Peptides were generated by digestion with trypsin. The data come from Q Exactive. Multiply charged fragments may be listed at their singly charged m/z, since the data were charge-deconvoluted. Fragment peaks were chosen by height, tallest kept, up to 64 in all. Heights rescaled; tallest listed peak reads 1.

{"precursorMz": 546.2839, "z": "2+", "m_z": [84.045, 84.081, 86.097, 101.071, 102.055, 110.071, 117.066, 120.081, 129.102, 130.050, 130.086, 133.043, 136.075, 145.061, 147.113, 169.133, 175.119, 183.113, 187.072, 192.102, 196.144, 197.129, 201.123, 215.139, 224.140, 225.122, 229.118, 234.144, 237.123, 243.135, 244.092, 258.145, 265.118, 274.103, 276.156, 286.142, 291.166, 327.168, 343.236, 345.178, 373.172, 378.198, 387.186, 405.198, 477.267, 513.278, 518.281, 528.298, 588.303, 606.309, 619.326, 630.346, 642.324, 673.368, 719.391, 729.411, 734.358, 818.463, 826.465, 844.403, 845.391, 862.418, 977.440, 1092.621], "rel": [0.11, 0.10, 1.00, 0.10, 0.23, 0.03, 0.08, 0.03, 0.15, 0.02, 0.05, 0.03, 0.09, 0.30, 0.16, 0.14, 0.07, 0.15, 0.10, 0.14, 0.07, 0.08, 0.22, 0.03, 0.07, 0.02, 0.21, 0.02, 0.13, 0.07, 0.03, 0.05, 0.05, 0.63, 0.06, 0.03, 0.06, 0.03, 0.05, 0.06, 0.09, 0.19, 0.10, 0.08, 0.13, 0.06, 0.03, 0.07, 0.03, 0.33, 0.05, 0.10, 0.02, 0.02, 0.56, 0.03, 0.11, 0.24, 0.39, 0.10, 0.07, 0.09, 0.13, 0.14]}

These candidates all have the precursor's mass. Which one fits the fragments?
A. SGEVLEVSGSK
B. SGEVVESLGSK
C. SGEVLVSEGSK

A, peptide SGEVLEVSGSK.

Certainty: 99%
Fragment ions: {"imm(E-H2O)": 84.045, "imm(K-NH3)": 84.081, "imm(L/I)": 86.097, "imm(E)": 102.055, "a_2+": 117.066, "y_1-H2O+": 129.102, "y_1-NH3+": 130.086, "b_2+": 145.061, "y_1+": 147.113, "int(GE)": 187.072, "int(EV-CO)": 201.123, "int(LE-CO)": 215.139, "int(LE-H2O)": 225.122, "int(EV)": 229.118, "y_2+": 234.144, "int(LE)": 243.135, "b_3+": 274.103, "int(GEV)": 286.142, "y_3+": 291.166, "a_4+": 345.178, "b_4+": 373.172, "y_4+": 378.198, "y_5+": 477.267, "y_6-H2O+": 588.303, "y_6+": 606.309, "y_7+": 719.391, "y_8+": 818.463}